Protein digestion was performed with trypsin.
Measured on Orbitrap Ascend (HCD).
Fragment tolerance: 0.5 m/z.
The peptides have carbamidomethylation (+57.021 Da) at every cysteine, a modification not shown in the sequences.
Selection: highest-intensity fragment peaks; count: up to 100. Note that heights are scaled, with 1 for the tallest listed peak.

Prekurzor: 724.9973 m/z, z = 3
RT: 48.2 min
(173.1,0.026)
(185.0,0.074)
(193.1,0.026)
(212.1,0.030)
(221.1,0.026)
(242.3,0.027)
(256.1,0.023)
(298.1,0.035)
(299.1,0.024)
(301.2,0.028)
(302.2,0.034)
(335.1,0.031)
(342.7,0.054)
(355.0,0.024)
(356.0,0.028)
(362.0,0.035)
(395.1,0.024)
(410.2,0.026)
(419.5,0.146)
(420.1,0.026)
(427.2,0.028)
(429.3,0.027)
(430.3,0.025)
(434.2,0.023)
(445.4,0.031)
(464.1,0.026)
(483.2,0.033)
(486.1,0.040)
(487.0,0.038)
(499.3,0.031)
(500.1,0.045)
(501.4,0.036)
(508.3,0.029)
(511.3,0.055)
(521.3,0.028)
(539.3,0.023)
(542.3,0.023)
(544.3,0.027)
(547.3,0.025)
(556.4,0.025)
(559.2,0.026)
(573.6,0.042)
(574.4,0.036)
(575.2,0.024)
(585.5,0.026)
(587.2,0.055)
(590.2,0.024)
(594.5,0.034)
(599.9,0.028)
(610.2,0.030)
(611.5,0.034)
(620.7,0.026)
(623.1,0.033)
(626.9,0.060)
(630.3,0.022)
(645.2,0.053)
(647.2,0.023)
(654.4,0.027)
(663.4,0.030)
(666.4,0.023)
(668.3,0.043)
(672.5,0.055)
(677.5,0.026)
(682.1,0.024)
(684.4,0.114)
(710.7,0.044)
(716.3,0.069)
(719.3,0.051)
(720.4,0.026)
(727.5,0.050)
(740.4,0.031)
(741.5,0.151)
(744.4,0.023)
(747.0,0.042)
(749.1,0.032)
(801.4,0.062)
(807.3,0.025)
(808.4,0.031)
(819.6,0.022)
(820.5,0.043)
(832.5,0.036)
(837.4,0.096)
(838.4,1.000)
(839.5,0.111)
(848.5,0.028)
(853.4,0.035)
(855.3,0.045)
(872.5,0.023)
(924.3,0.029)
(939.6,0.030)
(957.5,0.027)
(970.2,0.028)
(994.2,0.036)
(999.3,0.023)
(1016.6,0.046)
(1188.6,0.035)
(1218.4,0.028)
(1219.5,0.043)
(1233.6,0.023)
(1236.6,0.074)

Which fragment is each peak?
{"587.2": "y(4)", "684.4": "y(5) +P", "741.5": "y(6) +G", "838.4": "y(7) +P", "419.5": "y(7)++", "645.2": "b(6)", "744.4": "b(7) +V", "801.4": "b(8) +G", "872.5": "b(9) +A", "1236.6": "b(13)", "666.4": "y(5)-H2O", "298.1": "b(3)-NH3", "855.3": "b(9)-NH3", "173.1": "a(2)", "839.5": "y(7) 13C"}

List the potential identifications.
AENNSEVGASGYGVPGPTWDR(+10.01), 0.99

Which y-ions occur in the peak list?
y4, y5, y6 and y7.

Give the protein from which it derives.
ATP-dependent RNA helicase A (DHX9, Q08211), residues 121 to 141.

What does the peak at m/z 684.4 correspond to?
m/z 684.4 represents y(5), namely the last 5 residues (PTWDR), charge 1+.

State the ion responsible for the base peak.
At m/z 838.4: y(7), corresponding to the last 7 residues (PGPTWDR), charge 1+.